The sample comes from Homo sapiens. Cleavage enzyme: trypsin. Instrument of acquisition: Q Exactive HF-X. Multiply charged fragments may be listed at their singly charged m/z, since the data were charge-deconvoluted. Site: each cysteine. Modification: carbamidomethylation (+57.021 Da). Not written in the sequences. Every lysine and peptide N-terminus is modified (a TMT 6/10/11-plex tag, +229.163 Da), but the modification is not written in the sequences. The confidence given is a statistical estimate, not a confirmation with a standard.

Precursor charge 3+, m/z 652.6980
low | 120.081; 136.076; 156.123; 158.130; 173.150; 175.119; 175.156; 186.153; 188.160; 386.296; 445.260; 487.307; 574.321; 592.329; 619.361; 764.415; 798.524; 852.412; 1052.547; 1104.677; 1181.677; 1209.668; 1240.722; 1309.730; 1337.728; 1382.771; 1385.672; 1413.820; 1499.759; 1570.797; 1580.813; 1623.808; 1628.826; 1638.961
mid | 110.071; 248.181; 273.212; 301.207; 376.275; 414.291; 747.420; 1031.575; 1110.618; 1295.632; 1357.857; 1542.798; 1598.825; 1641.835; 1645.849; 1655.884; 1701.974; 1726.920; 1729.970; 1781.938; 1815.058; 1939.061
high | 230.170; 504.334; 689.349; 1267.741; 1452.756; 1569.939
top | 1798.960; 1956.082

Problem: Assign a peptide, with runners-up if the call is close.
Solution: ALCDYKQDQK [very strong, 99%]

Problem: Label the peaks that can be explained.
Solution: 1956.082 precursor, 230.170 intact tag, 1267.741 y6, 504.334 y2, 1452.756 b8, 689.349 b4, 301.207 b1, 376.275 y1, 273.212 a1, 414.291 b2, 1655.884 y9, 747.420 y4, 1542.798 y8, 619.361 y3, 487.307 y2-NH3, 1209.668 b6, 1104.677 y5, 1382.771 y7, 1337.728 b7, 1181.677 a6, 764.415 int DYKQ, 1580.813 b9, 574.321 b3, 136.076 immonium Y, 852.412 b5, 386.296 a2, 1309.730 a7